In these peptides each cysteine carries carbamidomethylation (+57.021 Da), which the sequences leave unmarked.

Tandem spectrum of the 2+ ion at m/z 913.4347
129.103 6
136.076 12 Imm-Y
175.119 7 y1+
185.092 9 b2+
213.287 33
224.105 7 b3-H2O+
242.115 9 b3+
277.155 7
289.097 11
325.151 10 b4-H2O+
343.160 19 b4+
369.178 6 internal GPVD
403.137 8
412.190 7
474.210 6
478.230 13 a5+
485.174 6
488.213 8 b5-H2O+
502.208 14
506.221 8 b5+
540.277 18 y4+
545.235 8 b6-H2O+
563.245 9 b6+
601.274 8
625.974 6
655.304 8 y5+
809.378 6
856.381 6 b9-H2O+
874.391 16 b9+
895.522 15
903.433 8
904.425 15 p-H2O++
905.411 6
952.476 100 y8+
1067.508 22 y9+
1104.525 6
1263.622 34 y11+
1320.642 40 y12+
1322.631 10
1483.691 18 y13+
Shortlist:
1) PSGTYGPVDPTVDTTYR (99%)
Modifications: none
Matched intensity: 71%
Cleavages seen: 10 of 16
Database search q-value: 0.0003
Measured neutral mass: 1824.855 Da

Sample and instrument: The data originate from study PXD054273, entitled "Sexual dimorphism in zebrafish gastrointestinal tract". Source species: Danio rerio. Digestion of the proteins employed trypsin. Fragmentation: HCD; instrument: Q Exactive HF.